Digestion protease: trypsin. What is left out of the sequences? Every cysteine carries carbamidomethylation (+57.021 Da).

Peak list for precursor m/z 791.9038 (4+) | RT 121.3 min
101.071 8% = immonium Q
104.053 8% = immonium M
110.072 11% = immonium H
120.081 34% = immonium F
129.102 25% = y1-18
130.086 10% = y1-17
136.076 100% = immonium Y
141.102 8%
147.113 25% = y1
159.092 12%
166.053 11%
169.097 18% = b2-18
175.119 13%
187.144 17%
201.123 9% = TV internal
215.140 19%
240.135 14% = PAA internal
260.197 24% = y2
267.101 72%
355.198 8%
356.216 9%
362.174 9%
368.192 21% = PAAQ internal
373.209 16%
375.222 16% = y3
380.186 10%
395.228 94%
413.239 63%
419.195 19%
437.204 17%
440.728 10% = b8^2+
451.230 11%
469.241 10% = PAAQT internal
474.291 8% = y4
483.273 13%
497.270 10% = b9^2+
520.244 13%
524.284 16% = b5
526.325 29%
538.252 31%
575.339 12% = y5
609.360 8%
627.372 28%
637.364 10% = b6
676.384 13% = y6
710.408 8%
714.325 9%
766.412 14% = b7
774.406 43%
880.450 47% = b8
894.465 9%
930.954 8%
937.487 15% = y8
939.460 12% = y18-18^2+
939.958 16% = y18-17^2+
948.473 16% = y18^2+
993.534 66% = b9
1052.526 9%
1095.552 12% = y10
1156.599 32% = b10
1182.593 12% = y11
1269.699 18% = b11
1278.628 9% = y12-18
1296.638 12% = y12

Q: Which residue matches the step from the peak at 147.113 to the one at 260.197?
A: The residue matching the gap of 113.084 is leucine or isoleucine (L/I), residue mass 113.084.

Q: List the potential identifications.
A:
1. VSTHVIENIYLPAAQTMNSGTFNTTVDIK (0.99)

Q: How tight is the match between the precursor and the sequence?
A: The calculated value is m/z 791.9038, and the resulting error is 0.0 ppm.